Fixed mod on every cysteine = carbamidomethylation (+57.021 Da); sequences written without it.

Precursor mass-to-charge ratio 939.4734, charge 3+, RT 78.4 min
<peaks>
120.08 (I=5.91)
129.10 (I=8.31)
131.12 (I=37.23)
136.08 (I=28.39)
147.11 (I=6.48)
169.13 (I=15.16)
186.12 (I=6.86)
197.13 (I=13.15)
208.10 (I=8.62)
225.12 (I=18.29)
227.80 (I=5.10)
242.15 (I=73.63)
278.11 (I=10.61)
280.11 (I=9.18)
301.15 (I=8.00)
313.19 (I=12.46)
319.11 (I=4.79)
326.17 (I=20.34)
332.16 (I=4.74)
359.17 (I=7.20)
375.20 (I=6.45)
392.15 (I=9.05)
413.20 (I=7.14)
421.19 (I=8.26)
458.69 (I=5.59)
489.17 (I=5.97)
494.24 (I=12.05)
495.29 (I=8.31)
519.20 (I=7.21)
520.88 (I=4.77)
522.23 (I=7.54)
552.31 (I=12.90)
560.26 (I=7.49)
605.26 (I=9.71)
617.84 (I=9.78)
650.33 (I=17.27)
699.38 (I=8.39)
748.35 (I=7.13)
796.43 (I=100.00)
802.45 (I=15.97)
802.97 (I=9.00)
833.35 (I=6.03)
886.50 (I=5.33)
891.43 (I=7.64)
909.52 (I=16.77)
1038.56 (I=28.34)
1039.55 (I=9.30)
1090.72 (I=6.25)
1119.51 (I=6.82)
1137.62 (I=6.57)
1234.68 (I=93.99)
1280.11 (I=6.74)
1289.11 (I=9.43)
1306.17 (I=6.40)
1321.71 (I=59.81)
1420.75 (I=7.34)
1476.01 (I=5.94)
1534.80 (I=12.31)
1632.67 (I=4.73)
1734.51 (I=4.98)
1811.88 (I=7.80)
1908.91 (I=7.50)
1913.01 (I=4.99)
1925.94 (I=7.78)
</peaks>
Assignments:
y1	147.11
y4	495.29
y5	552.31
y6	699.38
y7	796.43
y8	909.52
y9	1038.56
y10	1137.62
y11	1234.68
y11++	617.84
y12	1321.71
y14	1534.80
y17	1925.94
b2	242.15
b3	313.19
b8	891.43
b10	1119.51
y1-H2O	129.10
y17-NH3	1908.91
b2-NH3	225.12
int(PV-CO)	169.13
int(PV)	197.13
int(NY)	278.11
int(NVS)	301.15
int(GTC)	319.11
int(PVE)	326.17
int(PFGG)	359.17
int(FIN)	375.20
int(NNY)	392.15
int(SPVE)	413.20
int(CFI)	421.19
int(TCFI)	522.23
int(PFGGYK)	650.33
immonium F	120.08
immonium Y	136.08
Sequence: LQAGTCFINNYNVSPVELPFGGYKK
Confidence in the match: confident, 99%
PTMs: only the fixed ones | Theoretical neutral mass: 2815.4003 Da | Mass error: -0.7 ppm | Share of listed intensity explained: 74% | Protein's organism: Homo sapiens | Observed mass: 2815.398 Da | Residues the ladder does not order: L1-Q2, G4-I8, N12-V13, G22-K24

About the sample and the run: Sample origin: Homo sapiens. Sample details: clinical group: histologically normal; time: adult; material: retina; extract: basic reversed-phase peptide fractionation; method: basic reversed-phase fractionation, LTQ Orbitrap Elite; fraction: 05. Peptide fragmentation: HCD.